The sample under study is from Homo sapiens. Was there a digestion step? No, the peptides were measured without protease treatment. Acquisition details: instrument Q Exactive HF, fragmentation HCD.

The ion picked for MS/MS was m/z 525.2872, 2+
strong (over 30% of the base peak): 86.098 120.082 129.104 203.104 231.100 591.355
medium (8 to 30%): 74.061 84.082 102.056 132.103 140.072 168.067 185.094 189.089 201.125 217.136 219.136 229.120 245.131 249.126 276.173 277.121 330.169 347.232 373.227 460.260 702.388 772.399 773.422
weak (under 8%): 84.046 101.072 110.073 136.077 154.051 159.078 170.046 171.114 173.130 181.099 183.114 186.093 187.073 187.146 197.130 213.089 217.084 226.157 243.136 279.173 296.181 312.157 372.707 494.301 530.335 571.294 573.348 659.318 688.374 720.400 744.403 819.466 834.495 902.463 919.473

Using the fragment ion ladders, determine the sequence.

A precursor at m/z 525.2872 with charge 2+ means a neutral mass of 1048.560 Da.

y ladder as read from the C-terminus, with water plus a proton (19.018) as the base:
y1 132.103: +113.085 = L/I
y2 219.136: +87.033 = S
y3 347.232: +128.096 = K
y4 494.301: +147.069 = F
y5 591.355: +97.054 = P
y6 720.400: +129.045 = E
y7 819.466: +99.066 = V
Remaining mass between the last y ion and MH+: 230.10 = a gap, perhaps E + T, or M + V

Beginning at a proton (1.007), read the b ions from the N-terminus:
b2 231.100: +230.093 = a gap, perhaps E + T, or M + V
b3 330.169: +99.069 = V

Sequence with mass gaps: {230.093}VEPFKSL. L = Leu or Ile.

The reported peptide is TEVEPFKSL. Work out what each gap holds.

230.093 = TE (calculated 230.090)
Peptide mass: 1048.544 Da (calculated).

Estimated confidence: 99%
Peaks accounted for: 132.103 y1; 219.136 y2; 347.232 y3; 494.301 y4; 591.355 y5; 296.181 y5++; 720.400 y6; 819.466 y7; 231.100 b2; 330.169 b3; 201.125 y2-H2O; 573.348 y5-H2O; 702.388 y6-H2O; 213.089 b2-H2O; 312.157 b3-H2O; 74.061 a1; 203.104 a2; 217.136 internal-PF-CO; 229.120 internal-EV; 245.131 internal-PF; 276.173 internal-FK; 373.227 internal-PFK; 460.260 internal-PFKS; 84.046 Imm-E-H2O; 84.082 Imm-K-NH3; 86.098 Imm-L/I; 102.056 Imm-E; 120.082 Imm-F